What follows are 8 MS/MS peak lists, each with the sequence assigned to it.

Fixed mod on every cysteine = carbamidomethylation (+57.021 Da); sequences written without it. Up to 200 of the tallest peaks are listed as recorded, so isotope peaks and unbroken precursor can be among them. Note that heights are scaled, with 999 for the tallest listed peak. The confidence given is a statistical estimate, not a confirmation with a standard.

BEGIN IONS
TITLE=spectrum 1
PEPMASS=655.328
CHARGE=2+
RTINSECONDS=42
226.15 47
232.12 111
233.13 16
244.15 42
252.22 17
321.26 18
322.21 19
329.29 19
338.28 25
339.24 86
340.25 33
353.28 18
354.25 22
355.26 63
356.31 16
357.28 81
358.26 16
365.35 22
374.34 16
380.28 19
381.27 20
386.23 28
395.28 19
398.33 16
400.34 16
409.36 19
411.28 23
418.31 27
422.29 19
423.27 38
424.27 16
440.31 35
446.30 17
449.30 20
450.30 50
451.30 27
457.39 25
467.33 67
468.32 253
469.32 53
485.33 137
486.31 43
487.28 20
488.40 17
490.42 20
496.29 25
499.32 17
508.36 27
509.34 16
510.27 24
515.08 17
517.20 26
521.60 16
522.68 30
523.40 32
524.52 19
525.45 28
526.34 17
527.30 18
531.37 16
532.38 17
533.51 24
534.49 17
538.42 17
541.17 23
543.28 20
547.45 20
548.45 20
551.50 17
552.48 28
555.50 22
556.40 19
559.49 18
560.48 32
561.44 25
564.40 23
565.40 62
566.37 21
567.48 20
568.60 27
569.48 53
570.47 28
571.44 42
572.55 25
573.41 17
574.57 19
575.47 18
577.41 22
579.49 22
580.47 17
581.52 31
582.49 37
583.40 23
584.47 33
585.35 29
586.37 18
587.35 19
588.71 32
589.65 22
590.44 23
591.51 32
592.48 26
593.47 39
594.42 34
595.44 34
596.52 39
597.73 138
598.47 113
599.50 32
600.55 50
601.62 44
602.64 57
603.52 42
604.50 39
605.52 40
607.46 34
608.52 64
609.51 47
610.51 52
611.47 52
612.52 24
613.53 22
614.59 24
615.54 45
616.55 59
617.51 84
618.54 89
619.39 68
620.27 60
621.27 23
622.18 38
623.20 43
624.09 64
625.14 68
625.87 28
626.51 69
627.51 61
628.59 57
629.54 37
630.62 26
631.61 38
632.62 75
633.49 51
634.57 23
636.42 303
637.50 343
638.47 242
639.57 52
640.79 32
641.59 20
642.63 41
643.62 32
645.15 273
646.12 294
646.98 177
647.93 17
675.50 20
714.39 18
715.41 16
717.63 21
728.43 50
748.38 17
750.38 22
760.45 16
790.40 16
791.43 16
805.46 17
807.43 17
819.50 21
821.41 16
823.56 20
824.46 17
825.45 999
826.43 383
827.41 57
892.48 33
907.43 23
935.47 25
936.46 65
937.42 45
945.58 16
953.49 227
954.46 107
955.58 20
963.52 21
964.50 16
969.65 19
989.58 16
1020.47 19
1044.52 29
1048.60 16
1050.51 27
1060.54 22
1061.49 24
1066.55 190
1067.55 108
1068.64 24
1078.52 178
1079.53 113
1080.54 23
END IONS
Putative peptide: DKLQPYFADGR
Match probability: 99%
Assignments:
ion	m/z
b2-18	226.15
y2	232.12
b2	244.15
b3-18	339.24
b3	357.28
b3 13C	358.26
y4	418.31
b4-18	467.33
b4-17	468.32
b4-17 13C	469.32
b4	485.33
b4 13C	486.31
y10^2	597.73
precursor-18^2	646.12
y7	825.45
y7 13C	826.43
b7	892.48
y8	953.49
y8 13C	954.46
b8	963.52
b9-18	1060.54
b9-17	1061.49
y9	1066.55
y9 13C	1067.55
b9	1078.52
b9 13C	1079.53

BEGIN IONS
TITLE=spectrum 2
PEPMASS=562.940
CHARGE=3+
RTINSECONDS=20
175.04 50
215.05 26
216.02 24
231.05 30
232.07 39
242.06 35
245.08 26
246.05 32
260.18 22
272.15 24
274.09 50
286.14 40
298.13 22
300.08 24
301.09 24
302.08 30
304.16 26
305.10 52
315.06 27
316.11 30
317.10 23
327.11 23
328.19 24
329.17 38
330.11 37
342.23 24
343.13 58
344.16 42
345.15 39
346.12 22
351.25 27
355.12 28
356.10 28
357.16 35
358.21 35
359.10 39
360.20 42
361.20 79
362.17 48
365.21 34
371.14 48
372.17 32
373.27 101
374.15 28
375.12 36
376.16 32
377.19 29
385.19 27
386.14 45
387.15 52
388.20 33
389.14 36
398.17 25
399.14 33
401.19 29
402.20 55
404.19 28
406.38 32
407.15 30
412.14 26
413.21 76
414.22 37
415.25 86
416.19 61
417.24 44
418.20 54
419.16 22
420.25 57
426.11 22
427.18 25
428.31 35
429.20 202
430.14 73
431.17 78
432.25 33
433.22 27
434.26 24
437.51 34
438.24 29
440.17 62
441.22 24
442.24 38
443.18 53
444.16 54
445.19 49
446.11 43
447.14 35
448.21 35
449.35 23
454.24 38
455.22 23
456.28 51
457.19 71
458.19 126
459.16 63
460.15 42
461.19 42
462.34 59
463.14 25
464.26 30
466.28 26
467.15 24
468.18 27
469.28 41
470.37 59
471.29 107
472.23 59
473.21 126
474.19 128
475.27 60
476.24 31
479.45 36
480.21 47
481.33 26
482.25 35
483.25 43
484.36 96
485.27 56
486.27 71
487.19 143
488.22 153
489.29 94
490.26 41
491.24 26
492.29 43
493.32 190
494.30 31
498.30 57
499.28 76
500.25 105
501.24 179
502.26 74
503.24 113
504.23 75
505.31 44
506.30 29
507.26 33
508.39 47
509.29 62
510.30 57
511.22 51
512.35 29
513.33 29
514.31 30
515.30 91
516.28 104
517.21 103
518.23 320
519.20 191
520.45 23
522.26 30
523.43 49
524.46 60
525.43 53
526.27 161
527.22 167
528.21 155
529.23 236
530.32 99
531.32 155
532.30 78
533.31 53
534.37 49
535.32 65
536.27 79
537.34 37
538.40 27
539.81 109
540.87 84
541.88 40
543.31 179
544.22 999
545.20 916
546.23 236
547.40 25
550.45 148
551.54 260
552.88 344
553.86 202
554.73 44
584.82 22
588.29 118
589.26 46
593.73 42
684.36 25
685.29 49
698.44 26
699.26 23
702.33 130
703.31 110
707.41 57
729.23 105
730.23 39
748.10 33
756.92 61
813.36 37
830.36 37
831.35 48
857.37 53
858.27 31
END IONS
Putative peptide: ADRAEGEQQNSNLVR
Match probability: 99%
Assignments:
ion	m/z
b8^2	429.20
b9-18^2 or y4-17	484.36
b9^2	493.32
y4	501.24
y4 13C	502.26
b5-17	526.27
b5	543.31
y9^2	544.22
b10^2	550.45
y5	588.29
y5 13C	589.26
y6	702.33
b7	729.23
b7 13C	730.23

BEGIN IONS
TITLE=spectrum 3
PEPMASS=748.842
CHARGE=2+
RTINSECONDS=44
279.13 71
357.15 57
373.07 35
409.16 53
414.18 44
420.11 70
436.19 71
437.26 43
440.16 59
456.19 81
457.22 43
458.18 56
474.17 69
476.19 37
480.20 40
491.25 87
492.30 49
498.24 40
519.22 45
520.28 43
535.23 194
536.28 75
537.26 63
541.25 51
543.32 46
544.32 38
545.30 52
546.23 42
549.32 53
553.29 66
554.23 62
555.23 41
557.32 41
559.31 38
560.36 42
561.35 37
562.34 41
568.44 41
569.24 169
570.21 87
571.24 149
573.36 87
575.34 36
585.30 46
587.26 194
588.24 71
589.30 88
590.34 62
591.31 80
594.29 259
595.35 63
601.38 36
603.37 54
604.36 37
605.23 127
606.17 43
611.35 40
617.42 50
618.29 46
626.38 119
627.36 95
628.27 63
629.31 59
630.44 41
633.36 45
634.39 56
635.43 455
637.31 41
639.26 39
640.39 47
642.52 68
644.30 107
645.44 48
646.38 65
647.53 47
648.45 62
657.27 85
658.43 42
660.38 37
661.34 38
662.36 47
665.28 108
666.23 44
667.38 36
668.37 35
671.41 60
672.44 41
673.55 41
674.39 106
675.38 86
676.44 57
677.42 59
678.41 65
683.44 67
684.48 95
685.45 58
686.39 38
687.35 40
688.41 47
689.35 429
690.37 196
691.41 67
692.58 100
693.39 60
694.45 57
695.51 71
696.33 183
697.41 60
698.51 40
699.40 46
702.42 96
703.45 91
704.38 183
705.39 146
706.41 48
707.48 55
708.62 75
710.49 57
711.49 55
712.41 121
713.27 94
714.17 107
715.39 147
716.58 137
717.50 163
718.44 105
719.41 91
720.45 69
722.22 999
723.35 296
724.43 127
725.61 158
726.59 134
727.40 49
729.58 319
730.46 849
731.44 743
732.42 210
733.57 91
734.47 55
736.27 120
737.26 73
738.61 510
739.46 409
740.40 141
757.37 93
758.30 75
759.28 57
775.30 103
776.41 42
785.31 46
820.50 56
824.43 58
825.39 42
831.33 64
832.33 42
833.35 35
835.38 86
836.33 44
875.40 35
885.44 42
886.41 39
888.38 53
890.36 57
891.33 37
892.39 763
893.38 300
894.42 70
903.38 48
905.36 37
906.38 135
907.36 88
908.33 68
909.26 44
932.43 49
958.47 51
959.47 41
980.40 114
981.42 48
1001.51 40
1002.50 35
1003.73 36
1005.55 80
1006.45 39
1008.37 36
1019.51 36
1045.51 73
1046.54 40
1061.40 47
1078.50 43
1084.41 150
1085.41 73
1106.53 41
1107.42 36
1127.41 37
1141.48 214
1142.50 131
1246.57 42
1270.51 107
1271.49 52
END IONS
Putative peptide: ENM[Oxidation]TIGIGAGQM[Oxidation]SR
Match probability: 99%
Assignments:
ion	m/z
b3-18	373.07
y3	409.16
b4-18	474.17
b5-18	587.26
y5	594.29
y5 13C	595.35
b5	605.23
b5 13C	606.17
b6-18	644.30
b6-18 13C	645.44
y6	665.28
y6 13C	666.23
y13^2	684.48
y7	722.22
y7 13C	723.35
b7-18	757.37
b7	775.30
b7 13C	776.41
y8	835.38
y8 13C	836.33
y9	892.39
y9 13C	893.38
b9	903.38
y10	1005.55
y10 13C	1006.45
y11	1106.53
y11 13C	1107.42

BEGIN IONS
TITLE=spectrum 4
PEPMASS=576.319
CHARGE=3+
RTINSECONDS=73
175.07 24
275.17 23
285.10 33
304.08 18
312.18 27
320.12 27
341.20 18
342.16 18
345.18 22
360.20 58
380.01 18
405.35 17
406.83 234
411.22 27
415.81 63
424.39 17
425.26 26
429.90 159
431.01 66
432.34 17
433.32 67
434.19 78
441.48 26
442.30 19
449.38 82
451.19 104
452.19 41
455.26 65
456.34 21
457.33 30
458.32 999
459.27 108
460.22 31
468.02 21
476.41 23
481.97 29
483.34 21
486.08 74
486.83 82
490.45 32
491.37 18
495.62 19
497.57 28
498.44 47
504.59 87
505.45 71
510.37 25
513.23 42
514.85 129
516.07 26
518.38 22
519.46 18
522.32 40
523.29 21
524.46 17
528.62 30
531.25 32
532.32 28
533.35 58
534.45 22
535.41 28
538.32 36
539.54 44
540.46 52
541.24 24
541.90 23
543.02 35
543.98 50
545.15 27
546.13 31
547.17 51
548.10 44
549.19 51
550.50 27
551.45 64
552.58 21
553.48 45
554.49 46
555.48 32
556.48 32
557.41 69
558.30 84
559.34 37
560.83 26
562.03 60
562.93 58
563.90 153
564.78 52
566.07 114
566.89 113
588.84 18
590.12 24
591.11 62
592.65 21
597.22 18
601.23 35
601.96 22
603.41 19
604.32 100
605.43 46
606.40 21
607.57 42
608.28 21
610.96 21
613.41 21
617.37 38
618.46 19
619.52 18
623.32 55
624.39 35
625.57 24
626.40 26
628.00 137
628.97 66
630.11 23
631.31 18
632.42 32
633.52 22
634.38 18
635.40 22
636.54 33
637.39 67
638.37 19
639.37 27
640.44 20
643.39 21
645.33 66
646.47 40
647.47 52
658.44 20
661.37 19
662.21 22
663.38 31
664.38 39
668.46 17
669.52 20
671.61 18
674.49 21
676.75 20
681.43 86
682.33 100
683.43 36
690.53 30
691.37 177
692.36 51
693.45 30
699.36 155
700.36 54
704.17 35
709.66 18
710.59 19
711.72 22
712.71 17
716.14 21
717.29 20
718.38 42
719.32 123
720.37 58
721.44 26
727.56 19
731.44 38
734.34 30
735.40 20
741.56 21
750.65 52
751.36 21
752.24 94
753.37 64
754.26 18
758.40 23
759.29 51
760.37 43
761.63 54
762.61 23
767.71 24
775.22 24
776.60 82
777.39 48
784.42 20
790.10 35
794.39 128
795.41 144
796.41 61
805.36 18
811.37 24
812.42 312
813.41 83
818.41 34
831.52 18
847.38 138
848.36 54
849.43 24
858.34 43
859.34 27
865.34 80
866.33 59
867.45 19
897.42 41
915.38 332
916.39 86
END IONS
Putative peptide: ILNTASVIPVDGLCVR
Match probability: 99%
Assignments:
ion	m/z
y1	175.07
b8^2	406.83
y3	434.19
y8-18^2	449.38
y8^2	458.32
b5	513.23
y9^2	514.85
y5	604.32
y5 13C	605.43
b7-18	681.43
b7-17	682.33
b7-17 13C	683.43
b7	699.36
b7 13C	700.36
y6	719.32
y6 13C	720.37
b8-18	794.39
b8-17	795.41
b8-17 13C	796.41
b8	812.42
b8 13C	813.41
y7	818.41
y8	915.38
y8 13C	916.39

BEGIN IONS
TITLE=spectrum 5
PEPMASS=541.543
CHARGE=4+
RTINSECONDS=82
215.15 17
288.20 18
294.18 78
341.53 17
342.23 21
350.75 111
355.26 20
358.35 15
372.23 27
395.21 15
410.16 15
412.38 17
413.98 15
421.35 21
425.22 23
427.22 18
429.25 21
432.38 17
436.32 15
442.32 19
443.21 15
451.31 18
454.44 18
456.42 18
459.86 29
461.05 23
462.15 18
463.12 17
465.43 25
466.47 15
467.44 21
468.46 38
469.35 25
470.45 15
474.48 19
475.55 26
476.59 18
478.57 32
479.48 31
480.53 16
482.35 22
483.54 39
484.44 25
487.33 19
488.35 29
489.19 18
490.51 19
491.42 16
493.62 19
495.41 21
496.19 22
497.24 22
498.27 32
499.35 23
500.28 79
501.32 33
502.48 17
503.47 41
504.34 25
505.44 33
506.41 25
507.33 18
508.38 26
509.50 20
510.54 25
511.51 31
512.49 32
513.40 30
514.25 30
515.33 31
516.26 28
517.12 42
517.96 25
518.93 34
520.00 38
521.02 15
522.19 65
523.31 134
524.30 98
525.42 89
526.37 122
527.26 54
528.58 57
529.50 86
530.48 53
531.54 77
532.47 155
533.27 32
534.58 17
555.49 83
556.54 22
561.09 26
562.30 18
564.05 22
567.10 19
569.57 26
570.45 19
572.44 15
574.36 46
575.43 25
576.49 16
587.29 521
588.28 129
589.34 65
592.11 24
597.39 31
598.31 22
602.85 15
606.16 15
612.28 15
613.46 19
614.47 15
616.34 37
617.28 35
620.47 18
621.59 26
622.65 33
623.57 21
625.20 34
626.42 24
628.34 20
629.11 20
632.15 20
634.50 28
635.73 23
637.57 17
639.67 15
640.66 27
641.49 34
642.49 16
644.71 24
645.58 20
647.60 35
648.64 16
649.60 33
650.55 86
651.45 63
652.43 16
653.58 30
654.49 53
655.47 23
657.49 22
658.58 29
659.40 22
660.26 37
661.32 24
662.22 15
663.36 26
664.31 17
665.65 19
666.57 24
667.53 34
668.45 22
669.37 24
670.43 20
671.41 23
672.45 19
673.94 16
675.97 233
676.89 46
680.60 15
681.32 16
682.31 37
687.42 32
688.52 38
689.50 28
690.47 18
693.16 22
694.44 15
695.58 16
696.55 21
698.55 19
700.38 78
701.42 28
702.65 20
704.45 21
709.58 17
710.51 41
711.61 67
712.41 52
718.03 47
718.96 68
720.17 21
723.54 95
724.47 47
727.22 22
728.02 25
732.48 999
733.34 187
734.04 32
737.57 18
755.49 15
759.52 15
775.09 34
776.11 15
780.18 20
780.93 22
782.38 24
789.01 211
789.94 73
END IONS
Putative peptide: SPIGELINNHFAGLISQQPK
Match probability: 99%
Assignments:
ion	m/z
y6^2	350.75
y3	372.23
y4	500.28
y4 13C	501.32
y14^3	523.31
b10-18^2	529.50
y5	587.29
y5 13C	588.28
b13^2	675.97
b14-18^2	723.54
b14^2	732.48
b15^2	789.01

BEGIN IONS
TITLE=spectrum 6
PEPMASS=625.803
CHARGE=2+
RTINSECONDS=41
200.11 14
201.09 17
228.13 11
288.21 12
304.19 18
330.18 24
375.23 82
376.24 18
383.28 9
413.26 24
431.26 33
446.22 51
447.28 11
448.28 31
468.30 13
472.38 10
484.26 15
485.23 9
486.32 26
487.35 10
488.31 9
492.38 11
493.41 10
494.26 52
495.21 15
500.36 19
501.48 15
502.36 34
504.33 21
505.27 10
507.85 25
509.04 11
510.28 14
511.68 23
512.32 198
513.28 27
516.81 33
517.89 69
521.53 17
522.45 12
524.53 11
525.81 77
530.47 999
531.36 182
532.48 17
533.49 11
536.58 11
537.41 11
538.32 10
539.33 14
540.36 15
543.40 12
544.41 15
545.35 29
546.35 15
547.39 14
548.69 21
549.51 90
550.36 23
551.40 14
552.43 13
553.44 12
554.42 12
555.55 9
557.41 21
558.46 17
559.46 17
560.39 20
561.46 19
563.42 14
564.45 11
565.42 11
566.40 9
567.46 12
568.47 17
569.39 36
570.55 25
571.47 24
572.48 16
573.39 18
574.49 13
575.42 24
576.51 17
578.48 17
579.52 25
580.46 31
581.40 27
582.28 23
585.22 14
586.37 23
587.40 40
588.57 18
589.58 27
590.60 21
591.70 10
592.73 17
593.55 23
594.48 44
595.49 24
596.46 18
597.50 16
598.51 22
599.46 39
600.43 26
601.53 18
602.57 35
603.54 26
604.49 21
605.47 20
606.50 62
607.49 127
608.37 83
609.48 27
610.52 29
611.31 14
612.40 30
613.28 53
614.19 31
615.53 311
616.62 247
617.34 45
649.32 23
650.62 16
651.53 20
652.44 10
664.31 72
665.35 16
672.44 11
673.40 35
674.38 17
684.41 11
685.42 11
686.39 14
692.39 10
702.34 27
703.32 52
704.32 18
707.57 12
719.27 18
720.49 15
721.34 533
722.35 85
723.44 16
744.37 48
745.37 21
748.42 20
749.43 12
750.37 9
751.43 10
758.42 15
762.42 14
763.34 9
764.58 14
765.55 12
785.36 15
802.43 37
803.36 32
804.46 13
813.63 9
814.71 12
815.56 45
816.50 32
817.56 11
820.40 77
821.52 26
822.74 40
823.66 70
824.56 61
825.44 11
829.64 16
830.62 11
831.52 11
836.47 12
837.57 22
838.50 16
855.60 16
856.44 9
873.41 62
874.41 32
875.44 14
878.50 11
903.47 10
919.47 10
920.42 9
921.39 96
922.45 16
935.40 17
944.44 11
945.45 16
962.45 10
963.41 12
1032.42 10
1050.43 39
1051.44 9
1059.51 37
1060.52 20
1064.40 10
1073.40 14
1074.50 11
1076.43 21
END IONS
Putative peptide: SLETVGDTCLR
Match probability: 99%
Assignments:
ion	m/z
b3	330.18
b4-18	413.26
y3	448.28
b5-18	512.32
b5-18 13C	513.28
b5	530.47
b5 13C	531.36
b6-18	569.39
b6	587.40
b6 13C	588.57
y5	664.31
y5 13C	665.35
b7	702.34
y6-18	703.32
y6-18 13C	704.32
y6	721.34
y6 13C	722.35
y7-18	802.43
y7	820.40
y7 13C	821.52
y8	921.39
y8 13C	922.45
y9	1050.43
y9 13C	1051.44
b10	1076.43

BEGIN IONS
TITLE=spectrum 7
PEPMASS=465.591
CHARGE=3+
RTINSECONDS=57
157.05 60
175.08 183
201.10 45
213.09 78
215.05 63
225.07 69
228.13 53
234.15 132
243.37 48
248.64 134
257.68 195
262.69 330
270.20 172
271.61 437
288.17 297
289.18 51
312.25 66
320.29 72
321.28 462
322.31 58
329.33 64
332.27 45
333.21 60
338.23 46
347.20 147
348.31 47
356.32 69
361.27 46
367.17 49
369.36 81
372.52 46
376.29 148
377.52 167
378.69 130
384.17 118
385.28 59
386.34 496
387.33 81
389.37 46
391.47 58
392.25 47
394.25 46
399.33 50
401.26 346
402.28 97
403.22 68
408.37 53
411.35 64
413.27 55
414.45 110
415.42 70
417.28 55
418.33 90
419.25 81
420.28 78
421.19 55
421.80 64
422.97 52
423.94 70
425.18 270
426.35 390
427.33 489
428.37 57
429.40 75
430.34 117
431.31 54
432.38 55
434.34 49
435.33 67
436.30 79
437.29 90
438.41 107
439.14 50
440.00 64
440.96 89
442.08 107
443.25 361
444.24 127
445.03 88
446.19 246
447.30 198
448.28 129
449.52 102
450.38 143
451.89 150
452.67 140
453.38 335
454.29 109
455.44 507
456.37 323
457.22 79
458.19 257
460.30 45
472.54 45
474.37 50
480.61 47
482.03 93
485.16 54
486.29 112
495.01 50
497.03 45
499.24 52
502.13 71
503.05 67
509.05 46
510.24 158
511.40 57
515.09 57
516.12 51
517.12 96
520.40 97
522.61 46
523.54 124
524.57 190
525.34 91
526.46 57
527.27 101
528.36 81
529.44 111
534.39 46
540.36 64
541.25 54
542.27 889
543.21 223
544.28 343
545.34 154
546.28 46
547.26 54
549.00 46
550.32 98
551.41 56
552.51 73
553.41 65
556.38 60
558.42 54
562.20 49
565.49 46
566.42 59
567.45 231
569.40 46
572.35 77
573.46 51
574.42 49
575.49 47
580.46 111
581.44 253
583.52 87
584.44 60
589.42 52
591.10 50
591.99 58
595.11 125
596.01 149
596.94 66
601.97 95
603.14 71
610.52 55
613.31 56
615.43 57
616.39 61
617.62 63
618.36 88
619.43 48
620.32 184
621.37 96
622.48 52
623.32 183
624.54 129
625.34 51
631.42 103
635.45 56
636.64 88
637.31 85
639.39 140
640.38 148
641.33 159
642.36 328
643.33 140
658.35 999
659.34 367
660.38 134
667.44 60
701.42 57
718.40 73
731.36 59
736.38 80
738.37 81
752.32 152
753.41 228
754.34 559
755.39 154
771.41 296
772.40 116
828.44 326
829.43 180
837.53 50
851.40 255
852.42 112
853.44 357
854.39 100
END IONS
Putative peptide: IDTTLPLTDIHR
Match probability: 90%
Assignments:
ion	m/z
y1	175.08
b6^2	321.28
y3	425.18
y7^2	426.35
b10^2	542.27
b5	544.28
b5 13C	545.34
y6 or b7	754.34
y7	851.40
y7 13C	852.42

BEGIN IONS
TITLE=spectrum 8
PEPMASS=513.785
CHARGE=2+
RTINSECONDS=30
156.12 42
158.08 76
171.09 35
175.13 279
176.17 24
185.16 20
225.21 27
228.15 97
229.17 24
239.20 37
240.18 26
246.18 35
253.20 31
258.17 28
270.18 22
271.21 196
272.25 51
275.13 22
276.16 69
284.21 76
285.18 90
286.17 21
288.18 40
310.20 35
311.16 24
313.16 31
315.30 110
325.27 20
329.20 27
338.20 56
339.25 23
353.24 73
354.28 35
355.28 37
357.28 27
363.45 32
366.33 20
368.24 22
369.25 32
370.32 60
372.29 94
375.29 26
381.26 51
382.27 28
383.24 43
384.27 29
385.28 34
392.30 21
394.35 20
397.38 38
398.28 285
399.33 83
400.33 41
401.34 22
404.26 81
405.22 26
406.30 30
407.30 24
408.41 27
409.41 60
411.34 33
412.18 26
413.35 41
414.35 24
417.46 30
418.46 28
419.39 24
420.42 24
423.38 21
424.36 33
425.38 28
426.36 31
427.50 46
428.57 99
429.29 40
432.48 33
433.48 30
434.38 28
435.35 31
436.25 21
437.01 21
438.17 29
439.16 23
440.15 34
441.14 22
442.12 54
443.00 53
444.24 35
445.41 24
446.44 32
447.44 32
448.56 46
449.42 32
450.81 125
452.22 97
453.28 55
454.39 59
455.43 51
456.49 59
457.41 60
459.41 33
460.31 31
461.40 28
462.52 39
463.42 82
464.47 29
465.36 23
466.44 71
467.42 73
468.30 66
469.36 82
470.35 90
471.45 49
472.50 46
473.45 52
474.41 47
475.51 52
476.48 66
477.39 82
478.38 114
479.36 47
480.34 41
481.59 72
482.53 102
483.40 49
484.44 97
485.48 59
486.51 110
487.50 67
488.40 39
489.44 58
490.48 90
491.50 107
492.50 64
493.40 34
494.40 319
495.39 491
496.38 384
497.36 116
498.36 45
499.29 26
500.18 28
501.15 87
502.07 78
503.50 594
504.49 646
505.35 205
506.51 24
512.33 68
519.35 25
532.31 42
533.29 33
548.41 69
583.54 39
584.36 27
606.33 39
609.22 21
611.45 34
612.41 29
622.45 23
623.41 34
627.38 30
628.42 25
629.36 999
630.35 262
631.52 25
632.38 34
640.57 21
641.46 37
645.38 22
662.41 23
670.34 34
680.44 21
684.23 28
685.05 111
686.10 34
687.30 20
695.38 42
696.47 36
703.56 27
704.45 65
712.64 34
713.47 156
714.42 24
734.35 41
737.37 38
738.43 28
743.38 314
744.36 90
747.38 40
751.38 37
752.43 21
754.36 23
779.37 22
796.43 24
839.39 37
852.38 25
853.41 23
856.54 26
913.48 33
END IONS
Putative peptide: LGLNPQQTR
Match probability: 99%
Assignments:
ion	m/z
b2	171.09
y1	175.13
y2	276.16
b3	284.21
y5^2	315.30
y6^2	372.29
b4	398.28
b4 13C	399.33
y3	404.26
y3 13C	405.22
b5-18	477.39
b5	495.39
precursor-18^2	504.49
y4	532.31
b6	623.41
y5	629.36
y5 13C	630.35
y6	743.38
y6 13C	744.36
b7	751.38
b7 13C	752.43
y8	913.48

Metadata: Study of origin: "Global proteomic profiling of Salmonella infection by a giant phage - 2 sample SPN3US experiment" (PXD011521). The digesting enzyme was trypsin. Analysis was carried out on LTQ Orbitrap Velos. Fragments were measured at unit resolution, so match them within 0.5 m/z.